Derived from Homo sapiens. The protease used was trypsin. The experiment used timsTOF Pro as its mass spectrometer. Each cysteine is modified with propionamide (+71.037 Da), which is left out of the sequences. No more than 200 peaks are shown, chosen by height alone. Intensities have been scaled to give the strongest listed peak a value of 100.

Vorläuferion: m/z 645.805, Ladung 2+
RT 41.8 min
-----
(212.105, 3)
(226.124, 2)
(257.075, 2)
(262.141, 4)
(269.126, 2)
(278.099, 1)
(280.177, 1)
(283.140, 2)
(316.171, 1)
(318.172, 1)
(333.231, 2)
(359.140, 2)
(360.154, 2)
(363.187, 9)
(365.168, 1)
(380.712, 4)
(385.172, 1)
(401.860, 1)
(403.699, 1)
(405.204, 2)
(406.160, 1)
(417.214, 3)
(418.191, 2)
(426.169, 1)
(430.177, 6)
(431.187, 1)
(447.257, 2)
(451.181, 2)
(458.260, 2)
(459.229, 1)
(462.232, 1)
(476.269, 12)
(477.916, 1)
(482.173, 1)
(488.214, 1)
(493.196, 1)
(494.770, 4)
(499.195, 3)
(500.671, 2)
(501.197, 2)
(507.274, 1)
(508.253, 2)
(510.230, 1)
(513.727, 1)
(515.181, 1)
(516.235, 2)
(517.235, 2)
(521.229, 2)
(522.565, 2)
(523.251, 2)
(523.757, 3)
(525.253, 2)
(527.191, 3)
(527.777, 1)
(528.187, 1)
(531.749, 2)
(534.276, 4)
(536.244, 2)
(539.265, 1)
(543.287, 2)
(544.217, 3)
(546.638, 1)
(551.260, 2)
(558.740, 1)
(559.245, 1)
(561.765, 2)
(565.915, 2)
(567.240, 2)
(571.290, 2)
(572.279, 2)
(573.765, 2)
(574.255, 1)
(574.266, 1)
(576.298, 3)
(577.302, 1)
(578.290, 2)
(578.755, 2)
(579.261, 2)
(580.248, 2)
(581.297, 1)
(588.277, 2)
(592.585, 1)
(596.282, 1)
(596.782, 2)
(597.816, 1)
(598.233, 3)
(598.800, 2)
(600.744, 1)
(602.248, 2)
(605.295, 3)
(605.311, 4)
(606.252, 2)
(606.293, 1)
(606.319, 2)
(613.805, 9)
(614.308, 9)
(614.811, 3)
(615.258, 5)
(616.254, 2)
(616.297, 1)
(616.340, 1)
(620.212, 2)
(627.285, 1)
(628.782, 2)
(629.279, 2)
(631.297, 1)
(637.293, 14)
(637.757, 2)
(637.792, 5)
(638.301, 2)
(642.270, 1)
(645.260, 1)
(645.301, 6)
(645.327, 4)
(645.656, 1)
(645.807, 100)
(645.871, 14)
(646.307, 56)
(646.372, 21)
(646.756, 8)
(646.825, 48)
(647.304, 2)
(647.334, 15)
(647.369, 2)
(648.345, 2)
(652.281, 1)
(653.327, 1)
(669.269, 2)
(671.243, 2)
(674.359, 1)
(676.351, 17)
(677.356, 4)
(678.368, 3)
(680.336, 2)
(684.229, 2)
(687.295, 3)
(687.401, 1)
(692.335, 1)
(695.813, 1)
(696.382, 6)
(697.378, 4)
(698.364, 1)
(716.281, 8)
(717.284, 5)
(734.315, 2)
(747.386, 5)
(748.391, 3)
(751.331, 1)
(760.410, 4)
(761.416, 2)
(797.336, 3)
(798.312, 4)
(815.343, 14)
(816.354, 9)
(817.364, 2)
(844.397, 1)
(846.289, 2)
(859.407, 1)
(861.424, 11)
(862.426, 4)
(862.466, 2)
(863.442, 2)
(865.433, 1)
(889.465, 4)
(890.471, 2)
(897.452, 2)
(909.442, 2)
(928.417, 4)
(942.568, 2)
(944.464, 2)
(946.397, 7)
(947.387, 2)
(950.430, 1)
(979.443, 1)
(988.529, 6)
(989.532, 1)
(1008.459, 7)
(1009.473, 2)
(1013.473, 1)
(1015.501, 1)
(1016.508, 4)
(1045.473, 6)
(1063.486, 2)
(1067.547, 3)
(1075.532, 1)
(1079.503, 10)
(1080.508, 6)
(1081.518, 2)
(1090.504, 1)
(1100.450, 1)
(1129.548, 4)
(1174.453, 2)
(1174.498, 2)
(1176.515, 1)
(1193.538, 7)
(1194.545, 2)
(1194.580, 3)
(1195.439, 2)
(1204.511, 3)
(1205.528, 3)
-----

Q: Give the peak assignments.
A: b2 (212.105); y2 (262.141); b3 (283.140); y3 (363.187); b4 (430.177); y4-18 (458.260); y4 (476.269); b5-17 (527.191); y10-17(2+) (531.749); b5 (544.217); b6-64 (551.260); y5-17 (588.277); b6-17 (598.233); y5 (605.311); y5 13C (606.319); p-64(2+) (613.805); p-64(2+) 13C (614.308); p-64(2+) 13C2 (614.811); b6 (615.258); p-17(2+) (637.293); p-17(2+) 13C (637.792); p(2+) (645.807); p(2+) 13C (646.307); b7-17 (669.269); y6 (676.351); y6 13C (677.356); y7 (747.386); y7 13C (748.391); b8-64 (751.331); b8-18 (797.336); b8-17 (798.312); b8 (815.343); b8 13C (816.354); b8 13C2 (817.364); y8-17 (844.397); y8 (861.424); y8 13C (862.426); b9 (928.417); y9-64 (944.464); y9 (1008.459); y10-64 (1015.501); y10 (1079.503); y10 13C (1080.508); y10 13C2 (1081.518); y11-64 (1129.548); y11-17 (1176.515); y11 (1193.538); y11 13C (1194.545)

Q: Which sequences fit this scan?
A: PNAM[+15.9949]NAAEITDK (confidence 0.99)

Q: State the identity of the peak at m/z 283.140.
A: m/z 283.140 is b3: the first 3 residues (PNA), charge 1+.